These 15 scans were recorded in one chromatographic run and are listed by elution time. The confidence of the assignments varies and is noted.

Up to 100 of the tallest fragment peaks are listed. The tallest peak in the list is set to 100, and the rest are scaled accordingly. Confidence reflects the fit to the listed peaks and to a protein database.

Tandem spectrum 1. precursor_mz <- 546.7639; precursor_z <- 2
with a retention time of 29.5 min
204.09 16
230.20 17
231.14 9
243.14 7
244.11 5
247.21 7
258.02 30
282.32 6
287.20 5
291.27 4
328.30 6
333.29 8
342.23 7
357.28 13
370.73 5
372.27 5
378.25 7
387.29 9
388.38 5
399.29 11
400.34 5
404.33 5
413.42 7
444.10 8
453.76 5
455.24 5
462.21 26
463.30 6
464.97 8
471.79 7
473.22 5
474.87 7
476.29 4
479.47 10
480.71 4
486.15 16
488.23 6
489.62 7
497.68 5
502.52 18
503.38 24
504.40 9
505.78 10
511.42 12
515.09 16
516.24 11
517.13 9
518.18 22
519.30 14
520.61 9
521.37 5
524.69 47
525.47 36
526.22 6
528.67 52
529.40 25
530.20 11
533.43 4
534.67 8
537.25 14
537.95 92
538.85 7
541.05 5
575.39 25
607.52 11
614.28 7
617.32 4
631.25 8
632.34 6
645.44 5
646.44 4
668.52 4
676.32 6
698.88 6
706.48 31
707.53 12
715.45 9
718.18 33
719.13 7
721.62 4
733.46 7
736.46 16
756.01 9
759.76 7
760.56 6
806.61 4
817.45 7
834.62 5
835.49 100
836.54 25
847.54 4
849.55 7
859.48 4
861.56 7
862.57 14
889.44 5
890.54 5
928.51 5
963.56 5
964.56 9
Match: [Carbamyl]-AEIEQTSSGK [0.85]
Fragment assignments:
ion	m/z
y2	204.09
y3	291.27
b3	357.28
y4	378.25
y5-NH3	462.21
y5-NH3 isotope	463.30
y5	479.47
b4	486.15
p-H2O^2+	537.95
y6	607.52
b5	614.28
b6	715.45
y7	736.46
y8	849.55
b8	889.44
b9-H2O	928.51

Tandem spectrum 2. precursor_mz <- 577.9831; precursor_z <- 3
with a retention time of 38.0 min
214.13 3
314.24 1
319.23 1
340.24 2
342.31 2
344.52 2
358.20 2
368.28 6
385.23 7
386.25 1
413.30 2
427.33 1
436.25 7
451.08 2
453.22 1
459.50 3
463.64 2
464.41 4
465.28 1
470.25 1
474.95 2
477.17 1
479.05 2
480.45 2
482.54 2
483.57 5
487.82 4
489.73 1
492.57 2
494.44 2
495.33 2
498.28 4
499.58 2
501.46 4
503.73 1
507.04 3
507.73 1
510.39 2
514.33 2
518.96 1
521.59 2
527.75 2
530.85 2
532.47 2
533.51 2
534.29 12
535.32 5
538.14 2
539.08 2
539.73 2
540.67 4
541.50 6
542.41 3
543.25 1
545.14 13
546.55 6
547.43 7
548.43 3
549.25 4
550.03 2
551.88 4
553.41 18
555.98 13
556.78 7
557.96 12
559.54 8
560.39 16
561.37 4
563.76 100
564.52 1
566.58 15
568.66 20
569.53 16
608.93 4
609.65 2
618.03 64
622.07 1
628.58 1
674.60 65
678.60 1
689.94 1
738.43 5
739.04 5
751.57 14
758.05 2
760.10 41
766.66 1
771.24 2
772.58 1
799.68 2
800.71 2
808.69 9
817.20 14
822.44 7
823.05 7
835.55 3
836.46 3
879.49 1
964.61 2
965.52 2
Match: VNK[Carbamyl]LESTQTAVRGSAK [0.85]
Fragment assignments:
ion	m/z
b2	214.13
b3	385.23
b3 isotope	386.25
y9^2+	459.50
b4	498.28
y15^3+ or y11-NH3^2+	545.14
y11^2+	553.41
y12^2+	618.03
y13^2+	674.60
y14^2+	760.10
y15^2+	817.20

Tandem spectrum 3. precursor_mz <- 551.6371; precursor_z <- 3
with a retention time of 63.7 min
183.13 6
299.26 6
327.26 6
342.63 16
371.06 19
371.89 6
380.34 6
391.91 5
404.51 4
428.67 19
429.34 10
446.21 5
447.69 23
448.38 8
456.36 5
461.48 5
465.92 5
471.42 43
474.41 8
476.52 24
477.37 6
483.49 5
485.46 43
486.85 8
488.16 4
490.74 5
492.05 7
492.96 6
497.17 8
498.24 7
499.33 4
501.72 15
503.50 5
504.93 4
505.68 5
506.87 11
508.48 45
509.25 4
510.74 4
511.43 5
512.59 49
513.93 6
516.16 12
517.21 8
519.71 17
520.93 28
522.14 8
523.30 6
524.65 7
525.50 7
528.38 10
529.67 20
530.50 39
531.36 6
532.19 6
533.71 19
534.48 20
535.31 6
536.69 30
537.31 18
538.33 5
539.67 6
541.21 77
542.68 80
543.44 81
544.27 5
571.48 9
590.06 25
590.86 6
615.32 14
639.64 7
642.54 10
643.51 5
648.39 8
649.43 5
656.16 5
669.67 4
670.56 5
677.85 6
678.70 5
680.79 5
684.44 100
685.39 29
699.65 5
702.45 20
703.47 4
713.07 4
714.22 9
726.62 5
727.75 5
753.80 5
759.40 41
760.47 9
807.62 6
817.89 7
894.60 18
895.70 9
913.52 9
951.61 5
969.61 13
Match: [Carbamidomethyl]-RSGASVSGPIPLPTEK [0.65]
Fragment assignments:
ion	m/z
b9^2+	428.67
b4	429.34
y8^2+	447.69
y4	474.41
y9^2+ or b10-H2O^2+	476.52
b10^2+	485.46
b5	516.16
y10^2+	519.71
b11^2+	533.71
b6	615.32
y6	684.44
b7	702.45
b7 isotope	703.47
b8	759.40
b8 isotope	760.47
y8	894.60
y8 isotope	895.70
b10	969.61

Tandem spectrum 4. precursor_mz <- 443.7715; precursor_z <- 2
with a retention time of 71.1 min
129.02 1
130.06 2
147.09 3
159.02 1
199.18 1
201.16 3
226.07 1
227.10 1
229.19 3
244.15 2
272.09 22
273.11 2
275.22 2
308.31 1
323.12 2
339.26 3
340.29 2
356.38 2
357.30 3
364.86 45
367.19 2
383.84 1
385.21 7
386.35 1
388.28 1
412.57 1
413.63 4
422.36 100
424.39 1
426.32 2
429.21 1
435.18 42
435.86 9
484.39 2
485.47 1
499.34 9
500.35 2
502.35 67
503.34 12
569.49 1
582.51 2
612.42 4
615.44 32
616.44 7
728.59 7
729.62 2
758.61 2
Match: [Carbamyl]-DLLGGLKK [0.90]
Fragment assignments:
ion	m/z
y1	147.09
a2	244.15
b2	272.09
a3	357.30
y7^2+	364.86
b3	385.21
b3 isotope	386.35
p-H2O^2+	435.18
b5	499.34
b5 isotope	500.35
y5	502.35
y5 isotope	503.34
b6	612.42
y6	615.44
y6 isotope	616.44
y7	728.59
y7 isotope	729.62

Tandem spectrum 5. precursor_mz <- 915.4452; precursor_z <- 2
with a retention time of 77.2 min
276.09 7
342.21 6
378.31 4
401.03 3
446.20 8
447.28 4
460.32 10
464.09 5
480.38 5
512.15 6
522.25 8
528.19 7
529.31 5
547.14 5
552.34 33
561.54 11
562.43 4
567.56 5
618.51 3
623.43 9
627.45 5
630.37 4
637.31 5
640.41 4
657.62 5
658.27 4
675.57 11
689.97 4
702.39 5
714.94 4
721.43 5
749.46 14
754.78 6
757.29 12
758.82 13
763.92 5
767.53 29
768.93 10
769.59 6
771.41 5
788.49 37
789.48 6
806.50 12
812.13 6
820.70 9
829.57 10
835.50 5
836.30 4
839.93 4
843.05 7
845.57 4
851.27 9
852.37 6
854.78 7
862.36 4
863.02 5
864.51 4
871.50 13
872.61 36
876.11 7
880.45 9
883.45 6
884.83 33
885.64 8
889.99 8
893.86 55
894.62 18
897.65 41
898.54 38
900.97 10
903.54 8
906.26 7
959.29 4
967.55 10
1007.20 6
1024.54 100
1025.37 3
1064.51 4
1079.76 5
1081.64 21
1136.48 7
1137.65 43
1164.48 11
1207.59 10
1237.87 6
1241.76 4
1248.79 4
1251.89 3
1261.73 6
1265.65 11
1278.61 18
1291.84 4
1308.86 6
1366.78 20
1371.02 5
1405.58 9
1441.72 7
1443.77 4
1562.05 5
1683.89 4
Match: [Carbamyl]-EYKTQLGDQYTALEK [0.65] or EYK[Carbamyl]TQLGDQYTALEK [0.15]
Localization is not certain.
Fragment assignments, taking the likeliest candidate:
ion	m/z
y2	276.09
b3-H2O	446.20
y4	460.32
y5	561.54
y5 isotope	562.43
b6-H2O	788.49
b6	806.50
y14-H2O^2+	820.70
y14^2+	829.57
b7-H2O	845.57
y8	967.55
y9	1024.54
y9 isotope	1025.37
y10	1137.65
y11	1265.65
y12	1366.78
b12	1441.72
b14	1683.89

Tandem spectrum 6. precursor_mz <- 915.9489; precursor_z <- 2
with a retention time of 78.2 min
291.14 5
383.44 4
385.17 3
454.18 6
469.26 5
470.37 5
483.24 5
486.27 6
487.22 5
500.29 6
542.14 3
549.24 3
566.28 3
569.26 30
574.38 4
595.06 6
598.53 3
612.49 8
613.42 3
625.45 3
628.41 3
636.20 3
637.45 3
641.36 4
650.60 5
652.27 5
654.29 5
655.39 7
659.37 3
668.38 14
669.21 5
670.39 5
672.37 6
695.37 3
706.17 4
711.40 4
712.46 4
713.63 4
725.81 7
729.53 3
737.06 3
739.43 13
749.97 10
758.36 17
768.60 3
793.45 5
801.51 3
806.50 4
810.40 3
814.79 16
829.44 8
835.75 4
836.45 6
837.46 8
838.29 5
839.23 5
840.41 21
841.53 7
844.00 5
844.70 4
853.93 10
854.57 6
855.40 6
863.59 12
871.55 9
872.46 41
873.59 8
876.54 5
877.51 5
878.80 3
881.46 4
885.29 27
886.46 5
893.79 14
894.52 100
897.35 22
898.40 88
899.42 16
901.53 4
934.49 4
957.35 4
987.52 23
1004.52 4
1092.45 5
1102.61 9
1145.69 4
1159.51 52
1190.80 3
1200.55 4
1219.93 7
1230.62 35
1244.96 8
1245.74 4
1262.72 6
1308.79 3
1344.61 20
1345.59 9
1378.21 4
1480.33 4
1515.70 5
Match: TTIK[Carbamyl]NAGDFTAVDYSGK [0.90]
Fragment assignments:
ion	m/z
y3	291.14
y4	454.18
b4-H2O	469.26
b4-NH3	470.37
y5	569.26
b6-NH3	655.39
y6	668.38
y6 isotope	669.21
b6	672.37
b7-H2O	711.40
b7-NH3	712.46
b7	729.53
y7	739.43
y14^2+	758.36
y15^2+ or b15^2+	814.79
y8	840.41
y8 isotope	841.53
y9	987.52
y10	1102.61
b11-H2O	1145.69
y11	1159.51
y12	1230.62
b12	1262.72
y13	1344.61
y13 isotope	1345.59
y14	1515.70

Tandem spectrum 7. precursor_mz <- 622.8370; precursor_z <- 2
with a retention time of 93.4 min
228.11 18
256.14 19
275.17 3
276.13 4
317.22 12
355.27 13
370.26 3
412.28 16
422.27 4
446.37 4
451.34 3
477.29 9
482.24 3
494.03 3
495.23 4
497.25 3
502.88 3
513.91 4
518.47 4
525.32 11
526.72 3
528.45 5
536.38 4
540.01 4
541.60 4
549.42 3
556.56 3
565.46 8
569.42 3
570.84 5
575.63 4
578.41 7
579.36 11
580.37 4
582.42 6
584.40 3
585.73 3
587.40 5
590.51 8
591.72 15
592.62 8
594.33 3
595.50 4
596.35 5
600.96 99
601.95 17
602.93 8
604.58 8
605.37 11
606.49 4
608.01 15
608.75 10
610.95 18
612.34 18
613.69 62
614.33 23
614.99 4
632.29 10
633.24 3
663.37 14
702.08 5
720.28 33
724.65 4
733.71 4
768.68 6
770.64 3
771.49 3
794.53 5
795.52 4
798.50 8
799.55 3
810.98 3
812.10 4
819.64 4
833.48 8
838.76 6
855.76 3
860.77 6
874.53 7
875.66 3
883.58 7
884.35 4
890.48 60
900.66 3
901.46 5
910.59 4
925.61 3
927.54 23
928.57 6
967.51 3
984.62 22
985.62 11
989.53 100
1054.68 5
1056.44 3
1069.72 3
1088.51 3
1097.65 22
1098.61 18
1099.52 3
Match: [Carbamidomethyl]-VVVGLGWDTNK [0.90]
Fragment assignments:
ion	m/z
a2	228.11
b2	256.14
b3	355.27
b4	412.28
y4	477.29
b5	525.32
b6	582.42
p-H2O^2+	613.69
y5	663.37
y6	720.28
y7	833.48
b8	883.58
y8	890.48
b9	984.62
b9 isotope	985.62
y9	989.53
y10	1088.51
b10	1098.61
b10 isotope	1099.52

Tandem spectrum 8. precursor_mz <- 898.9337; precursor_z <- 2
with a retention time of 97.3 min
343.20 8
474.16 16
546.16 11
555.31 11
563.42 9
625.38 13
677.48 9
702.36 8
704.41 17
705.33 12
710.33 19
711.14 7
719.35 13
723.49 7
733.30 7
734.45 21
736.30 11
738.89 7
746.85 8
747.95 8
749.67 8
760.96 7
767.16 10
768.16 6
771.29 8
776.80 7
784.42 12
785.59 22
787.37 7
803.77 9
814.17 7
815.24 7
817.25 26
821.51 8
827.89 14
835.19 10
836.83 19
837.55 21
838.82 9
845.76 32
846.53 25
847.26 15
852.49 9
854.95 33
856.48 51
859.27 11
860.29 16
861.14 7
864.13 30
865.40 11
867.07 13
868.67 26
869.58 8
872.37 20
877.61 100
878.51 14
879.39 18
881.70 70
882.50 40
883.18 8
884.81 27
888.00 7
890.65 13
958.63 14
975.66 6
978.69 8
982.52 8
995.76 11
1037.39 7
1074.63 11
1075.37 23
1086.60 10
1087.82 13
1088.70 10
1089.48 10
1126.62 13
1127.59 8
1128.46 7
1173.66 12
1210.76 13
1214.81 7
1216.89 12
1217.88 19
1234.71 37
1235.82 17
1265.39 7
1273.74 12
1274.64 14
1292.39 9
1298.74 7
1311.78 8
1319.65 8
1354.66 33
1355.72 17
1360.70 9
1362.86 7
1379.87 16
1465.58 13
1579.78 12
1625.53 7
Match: no confident match

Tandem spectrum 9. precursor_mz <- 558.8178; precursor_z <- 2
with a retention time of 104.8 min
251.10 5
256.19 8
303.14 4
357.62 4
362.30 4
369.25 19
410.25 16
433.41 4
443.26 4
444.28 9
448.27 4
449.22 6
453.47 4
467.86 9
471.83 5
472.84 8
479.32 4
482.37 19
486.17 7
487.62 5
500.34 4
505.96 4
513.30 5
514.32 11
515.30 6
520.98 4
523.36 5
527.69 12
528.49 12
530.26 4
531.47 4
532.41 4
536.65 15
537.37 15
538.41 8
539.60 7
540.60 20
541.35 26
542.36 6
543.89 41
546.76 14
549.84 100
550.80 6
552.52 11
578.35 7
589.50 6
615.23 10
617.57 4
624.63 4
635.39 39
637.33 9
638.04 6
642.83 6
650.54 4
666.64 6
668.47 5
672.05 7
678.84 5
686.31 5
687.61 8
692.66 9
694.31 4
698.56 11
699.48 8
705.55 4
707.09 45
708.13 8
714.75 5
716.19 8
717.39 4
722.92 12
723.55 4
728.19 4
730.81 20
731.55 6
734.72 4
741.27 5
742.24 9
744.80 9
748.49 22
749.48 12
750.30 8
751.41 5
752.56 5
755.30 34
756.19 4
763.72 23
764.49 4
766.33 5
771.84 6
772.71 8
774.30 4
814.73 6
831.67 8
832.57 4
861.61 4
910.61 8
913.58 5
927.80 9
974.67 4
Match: [Carbamyl]-VLIIGESGTGK [0.90]
Fragment assignments:
ion	m/z
b2	256.19
y4	362.30
b3	369.25
y5	449.22
b4	482.37
p-H2O^2+	549.84
y6	578.35
y7	635.39
b6	668.47
y8	748.49
y8 isotope	749.48
b7	755.30
b7 isotope	756.19
b9	913.58
y10	974.67

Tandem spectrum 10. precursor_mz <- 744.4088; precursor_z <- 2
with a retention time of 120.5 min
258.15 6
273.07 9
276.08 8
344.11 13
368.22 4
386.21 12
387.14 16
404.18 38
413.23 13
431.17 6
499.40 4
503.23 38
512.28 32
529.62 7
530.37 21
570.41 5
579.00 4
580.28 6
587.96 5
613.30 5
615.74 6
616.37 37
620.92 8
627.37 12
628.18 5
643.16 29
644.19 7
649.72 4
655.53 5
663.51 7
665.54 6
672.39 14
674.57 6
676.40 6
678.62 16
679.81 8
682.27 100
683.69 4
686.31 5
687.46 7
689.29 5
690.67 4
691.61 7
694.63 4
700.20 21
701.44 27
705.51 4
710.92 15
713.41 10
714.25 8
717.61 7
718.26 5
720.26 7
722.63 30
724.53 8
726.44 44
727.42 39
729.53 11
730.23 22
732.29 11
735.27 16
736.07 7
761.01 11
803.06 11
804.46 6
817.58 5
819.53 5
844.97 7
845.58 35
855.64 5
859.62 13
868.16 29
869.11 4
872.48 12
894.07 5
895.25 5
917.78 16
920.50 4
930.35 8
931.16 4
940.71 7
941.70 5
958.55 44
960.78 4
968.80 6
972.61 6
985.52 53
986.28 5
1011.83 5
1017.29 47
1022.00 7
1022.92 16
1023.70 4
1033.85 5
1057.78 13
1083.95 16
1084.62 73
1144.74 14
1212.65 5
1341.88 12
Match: [Carbamyl]-TAGASVLTQLVQEK [0.90]
Fragment assignments:
ion	m/z
y2-H2O	258.15
b3	273.07
y2	276.08
b4	344.11
y3-H2O	386.21
y3-NH3	387.14
y3	404.18
b5-H2O	413.23
b5	431.17
y4	503.23
b6-H2O	512.28
b6	530.37
y5	616.37
y13^2+	672.39
y6-H2O or b8-H2O	726.44
p-H2O^2+	735.27
y7	845.58
b9	872.48
y8	958.55
b10	985.52
b11	1084.62
y10	1144.74
b12	1212.65

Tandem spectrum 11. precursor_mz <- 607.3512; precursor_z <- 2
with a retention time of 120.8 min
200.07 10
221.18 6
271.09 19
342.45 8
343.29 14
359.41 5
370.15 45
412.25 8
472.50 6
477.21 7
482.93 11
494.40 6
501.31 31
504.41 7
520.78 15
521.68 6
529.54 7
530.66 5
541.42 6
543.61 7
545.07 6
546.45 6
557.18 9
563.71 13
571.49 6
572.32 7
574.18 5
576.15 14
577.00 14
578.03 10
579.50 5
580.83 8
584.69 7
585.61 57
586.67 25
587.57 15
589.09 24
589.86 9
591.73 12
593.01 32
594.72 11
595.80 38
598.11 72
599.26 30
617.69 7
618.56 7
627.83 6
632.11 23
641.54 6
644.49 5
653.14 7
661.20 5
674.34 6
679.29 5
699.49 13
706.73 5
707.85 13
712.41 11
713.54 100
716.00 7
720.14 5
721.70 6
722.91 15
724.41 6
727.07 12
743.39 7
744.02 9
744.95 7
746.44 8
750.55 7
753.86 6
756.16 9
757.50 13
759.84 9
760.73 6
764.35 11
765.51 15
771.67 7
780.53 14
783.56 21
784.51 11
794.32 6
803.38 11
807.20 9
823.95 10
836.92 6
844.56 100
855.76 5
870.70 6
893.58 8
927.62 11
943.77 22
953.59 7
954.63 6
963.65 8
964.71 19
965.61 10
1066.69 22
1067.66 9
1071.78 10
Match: [Carbamyl]-VGAVMPSGLVIK [0.85]
Fragment assignments:
ion	m/z
b2	200.07
b3	271.09
y3	359.41
b4	370.15
b5	501.31
y5	529.54
y7	713.54
b8-H2O	724.41
y8	844.56
y9	943.77
y11	1071.78

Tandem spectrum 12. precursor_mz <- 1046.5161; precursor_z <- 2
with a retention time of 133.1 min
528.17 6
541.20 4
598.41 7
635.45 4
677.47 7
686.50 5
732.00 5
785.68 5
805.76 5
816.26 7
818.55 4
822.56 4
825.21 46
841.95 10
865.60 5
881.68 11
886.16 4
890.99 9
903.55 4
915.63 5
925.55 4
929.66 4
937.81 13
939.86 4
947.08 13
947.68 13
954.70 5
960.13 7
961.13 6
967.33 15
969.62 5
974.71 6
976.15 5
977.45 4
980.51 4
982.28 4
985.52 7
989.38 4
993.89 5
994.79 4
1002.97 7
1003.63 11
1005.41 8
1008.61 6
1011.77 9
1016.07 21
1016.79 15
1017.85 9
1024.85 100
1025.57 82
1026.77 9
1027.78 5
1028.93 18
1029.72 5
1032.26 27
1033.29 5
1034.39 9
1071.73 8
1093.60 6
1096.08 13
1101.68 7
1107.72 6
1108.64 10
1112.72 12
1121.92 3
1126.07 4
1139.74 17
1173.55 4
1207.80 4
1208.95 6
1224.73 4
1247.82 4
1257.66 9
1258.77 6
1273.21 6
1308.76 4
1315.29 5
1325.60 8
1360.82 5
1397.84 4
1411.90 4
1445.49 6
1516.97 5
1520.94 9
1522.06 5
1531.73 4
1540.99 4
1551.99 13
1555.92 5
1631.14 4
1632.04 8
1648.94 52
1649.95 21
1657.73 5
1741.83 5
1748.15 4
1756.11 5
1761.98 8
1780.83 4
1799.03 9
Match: [Carbamyl]-GVIMPGTGEVYFRNAYFK [0.80]
Fragment assignments:
ion	m/z
b6	598.41
y14^2+	825.21
y15-H2O^2+	881.68
y16^2+	947.08
y8	1108.64
y9	1207.80
y13	1551.99
y14	1648.94
y14 isotope	1649.95
y15-H2O	1761.98
b16	1799.03

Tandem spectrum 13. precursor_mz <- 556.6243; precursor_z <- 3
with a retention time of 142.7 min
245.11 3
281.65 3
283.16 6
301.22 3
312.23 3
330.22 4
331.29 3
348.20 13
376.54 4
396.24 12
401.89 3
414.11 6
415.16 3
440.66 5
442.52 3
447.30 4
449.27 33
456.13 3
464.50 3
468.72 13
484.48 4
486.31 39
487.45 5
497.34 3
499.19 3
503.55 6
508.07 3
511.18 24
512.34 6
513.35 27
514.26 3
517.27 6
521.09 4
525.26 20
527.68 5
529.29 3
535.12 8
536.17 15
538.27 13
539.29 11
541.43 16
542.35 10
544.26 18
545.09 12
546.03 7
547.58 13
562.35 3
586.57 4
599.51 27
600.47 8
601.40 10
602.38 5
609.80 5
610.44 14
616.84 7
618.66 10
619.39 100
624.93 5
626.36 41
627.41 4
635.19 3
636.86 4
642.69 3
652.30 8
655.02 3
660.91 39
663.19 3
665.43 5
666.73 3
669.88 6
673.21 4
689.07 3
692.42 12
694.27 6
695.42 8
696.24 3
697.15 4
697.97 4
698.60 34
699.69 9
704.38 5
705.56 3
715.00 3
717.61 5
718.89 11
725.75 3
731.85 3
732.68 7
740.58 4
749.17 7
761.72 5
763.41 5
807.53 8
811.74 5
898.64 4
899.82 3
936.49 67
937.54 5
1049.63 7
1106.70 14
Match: [Carbamyl]-VAEHVLDEIGITSNK [0.80]
Fragment assignments:
ion	m/z
y3-H2O	330.22
y3	348.20
y4	449.27
b8^2+	468.72
b9^2+	525.26
y5-H2O	544.26
y5	562.35
y6-H2O or b11-H2O^2+	601.40
b11^2+	610.44
y6	619.39
b12^2+	660.91
b6	692.42
b13^2+	704.38
y13-H2O^2+	718.89
y14^2+	763.41
b7	807.53
b8	936.49
b8 isotope	937.54
b9	1049.63
b10	1106.70

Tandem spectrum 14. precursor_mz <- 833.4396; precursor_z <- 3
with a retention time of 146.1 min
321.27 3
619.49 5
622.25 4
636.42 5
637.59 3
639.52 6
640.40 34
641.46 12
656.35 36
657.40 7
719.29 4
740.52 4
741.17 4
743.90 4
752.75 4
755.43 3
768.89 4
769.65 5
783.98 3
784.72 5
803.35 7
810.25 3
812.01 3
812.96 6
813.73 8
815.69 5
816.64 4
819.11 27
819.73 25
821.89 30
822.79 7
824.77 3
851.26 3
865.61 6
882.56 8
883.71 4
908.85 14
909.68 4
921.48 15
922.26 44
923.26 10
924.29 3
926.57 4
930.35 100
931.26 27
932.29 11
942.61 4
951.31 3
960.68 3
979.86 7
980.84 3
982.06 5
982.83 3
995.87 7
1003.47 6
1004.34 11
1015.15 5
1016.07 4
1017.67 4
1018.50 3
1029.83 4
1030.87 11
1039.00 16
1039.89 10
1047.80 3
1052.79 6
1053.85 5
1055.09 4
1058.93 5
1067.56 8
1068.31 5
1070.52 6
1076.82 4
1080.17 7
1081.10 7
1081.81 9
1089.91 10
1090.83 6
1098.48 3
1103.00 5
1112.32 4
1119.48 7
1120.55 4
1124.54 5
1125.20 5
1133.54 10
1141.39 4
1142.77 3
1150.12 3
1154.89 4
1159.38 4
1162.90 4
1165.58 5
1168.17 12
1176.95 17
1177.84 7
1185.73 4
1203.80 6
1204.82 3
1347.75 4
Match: [Carbamyl]-AARQADLIIGIGTRYTDFATSSK [0.70]
Fragment assignments:
ion	m/z
y3	321.27
y6	640.40
y6 isotope	641.46
b6	656.35
b6 isotope	657.40
y7	755.43
b15^2+	821.89
b8	882.56
b8 isotope	883.71
y17^2+	922.26
b17^2+	930.35
b19^2+	1039.00
b20^2+	1089.91
b21^2+	1133.54
b11	1165.58
b22^2+	1176.95

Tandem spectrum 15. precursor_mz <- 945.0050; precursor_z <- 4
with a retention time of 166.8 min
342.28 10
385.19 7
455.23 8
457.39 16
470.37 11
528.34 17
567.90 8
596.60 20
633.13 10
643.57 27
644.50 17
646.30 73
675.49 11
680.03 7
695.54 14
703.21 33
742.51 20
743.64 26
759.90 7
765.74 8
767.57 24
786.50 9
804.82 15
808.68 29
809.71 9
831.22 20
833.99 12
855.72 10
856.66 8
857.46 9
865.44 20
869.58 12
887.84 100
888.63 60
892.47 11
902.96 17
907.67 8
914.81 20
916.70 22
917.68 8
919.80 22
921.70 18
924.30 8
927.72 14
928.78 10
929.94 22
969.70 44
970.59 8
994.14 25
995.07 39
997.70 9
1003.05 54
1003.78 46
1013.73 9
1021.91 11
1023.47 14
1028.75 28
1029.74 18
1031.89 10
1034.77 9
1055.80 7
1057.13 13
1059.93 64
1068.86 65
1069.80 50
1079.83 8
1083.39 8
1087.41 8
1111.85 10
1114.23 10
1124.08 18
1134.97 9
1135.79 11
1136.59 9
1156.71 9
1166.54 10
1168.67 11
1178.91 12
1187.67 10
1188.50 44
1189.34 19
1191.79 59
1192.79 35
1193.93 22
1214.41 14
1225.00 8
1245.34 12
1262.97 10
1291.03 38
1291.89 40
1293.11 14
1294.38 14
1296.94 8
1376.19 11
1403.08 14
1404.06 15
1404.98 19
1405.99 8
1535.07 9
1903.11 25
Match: [Carbamyl]-MVRLGDAELYVLEQLQPLIQENIVNIVDAFYK [0.30]
Fragment assignments:
ion	m/z
y3	457.39
b10^2+	596.60
y5	643.57
b11^2+	646.30
y6	742.51
b7	786.50
b14^2+	831.22
y7	855.72
b15^2+	887.84
y8	969.70
y8 isotope	970.59
b9	1028.75
b9 isotope	1029.74
y9	1068.86
y9 isotope	1069.80
b10	1191.79
b10 isotope	1192.79
b12	1404.06
b24^2+	1404.98

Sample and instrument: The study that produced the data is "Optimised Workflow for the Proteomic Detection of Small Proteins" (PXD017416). Sample species: Bacillus subtilis subsp. subtilis str. 168. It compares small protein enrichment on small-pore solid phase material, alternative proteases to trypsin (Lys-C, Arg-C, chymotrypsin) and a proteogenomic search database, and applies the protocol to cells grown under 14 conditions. Recorded for this sample: strain: 168 trp+; material: cells; extract: Lys-C digest; method: LTQ Orbitrap Elite, CID. Cleavage enzyme: trypsin. Peptide fragmentation: CID. Low-resolution MS/MS; allow 0.5 m/z on fragment masses.